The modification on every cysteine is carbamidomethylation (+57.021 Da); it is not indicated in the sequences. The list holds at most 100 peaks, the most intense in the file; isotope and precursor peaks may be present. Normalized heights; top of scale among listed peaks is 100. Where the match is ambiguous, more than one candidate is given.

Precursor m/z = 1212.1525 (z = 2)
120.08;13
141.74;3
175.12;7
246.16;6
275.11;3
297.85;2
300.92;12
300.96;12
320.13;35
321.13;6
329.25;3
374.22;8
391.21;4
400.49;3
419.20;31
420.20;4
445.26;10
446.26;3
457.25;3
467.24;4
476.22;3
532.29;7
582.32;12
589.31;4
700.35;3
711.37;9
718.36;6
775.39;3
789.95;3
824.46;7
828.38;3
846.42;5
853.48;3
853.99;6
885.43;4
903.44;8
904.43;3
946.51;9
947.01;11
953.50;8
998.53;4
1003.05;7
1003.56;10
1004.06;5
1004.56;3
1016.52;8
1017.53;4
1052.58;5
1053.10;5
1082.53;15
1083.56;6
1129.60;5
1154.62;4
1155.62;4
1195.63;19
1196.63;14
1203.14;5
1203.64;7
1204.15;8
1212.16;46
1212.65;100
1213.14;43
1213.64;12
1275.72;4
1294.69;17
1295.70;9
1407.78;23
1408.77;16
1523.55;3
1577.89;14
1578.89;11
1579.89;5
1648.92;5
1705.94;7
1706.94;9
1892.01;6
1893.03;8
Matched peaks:
immonium F	120.08
y1	175.12
y2	246.16
b3	320.13
b3 isotope	321.13
y3	374.22
a4	391.21
b4	419.20
b4 isotope	420.20
y4	445.26
y4 isotope	446.26
b5	532.29
y5	582.32
b6	589.31
b7-H2O	700.35
y6	711.37
b7	718.36
y7	824.46
b9	846.42
y16(2+)	853.48
y16(2+) isotope	853.99
b10-H2O	885.43
b10	903.44
y18(2+)	946.51
y18(2+) isotope	947.01
y8	953.50
y19(2+)	1003.05
y19(2+) isotope	1003.56
y19(2+) 2nd isotope	1004.06
y19(2+) 3rd isotope	1004.56
b11	1016.52
b11 isotope	1017.53
y20(2+)	1052.58
y9	1082.53
b12	1129.60
y22(2+)	1154.62
y10	1195.63
y10 isotope	1196.63
p-H2O(2+)	1203.14
p-H2O(2+) isotope	1203.64
p-H2O(2+) 2nd isotope	1204.15
y11	1294.69
y11 isotope	1295.70
y12	1407.78
y14	1577.89
y14 isotope	1578.89
y14 2nd isotope	1579.89
y15	1648.92
y16	1705.94
y16 isotope	1706.94
y18	1892.01
Suggested sequence: DGFVIGEGAGILVIEELEHAQAR - near certain, 99%
Theoretical neutral mass: 2422.2492 Da
Precursor error: +17.0 ppm
Share of listed intensity explained: 59%
Cleavages seen: 21 of 22
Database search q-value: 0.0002
From protein: 3-oxoacyl-[acyl-carrier-protein] synthase 2 (fabF, A0A1D2KUI8)
Residues: 226-248
Observed mass: 2422.290 Da
Residues whose order the peaks leave open: G2-F3

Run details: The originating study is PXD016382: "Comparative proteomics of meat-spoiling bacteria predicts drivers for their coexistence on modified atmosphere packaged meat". Enzyme: trypsin. How were the spectra acquired? On Q Exactive HF-X, using HCD.